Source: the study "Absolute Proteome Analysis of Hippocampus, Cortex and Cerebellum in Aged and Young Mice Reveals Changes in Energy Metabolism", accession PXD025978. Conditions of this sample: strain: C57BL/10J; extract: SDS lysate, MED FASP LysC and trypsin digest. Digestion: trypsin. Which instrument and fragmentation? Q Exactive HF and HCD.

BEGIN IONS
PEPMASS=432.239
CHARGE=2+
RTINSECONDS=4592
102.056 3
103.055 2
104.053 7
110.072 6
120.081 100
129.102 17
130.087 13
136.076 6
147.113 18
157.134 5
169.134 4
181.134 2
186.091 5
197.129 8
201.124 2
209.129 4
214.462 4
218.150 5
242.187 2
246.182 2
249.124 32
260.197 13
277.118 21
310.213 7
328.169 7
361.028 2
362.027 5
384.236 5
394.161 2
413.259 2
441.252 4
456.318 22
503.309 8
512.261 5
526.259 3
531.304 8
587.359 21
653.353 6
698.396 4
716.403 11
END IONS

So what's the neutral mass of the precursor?
Multiplying (m/z − 1.00728) by 2 gives a neutral mass of 862.463 Da.

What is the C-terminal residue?
Lysine, i.e. K.

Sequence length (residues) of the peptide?
Peptide length = 7 residues.

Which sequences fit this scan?
FEMPVLK
Confidence in the match: 99%

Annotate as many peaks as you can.
ion	m/z
immonium F	120.08
a2	249.12
y4	456.32
y5	587.36
b2	277.12
y1	147.11
y1-H2O	129.10
y1-NH3	130.09
y2	260.20
y6	716.40
PV internal	197.13
MPV internal	328.17
immonium M	104.05
PVL internal	310.21
PV-CO internal	169.13
MPVL internal	441.25
y6-H2O	698.40
immonium E	102.06
y2-H2O	242.19

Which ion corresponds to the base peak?
m/z 120.081, ion immonium F, the immonium ion of phenylalanine.

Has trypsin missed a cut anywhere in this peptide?
No missed sites.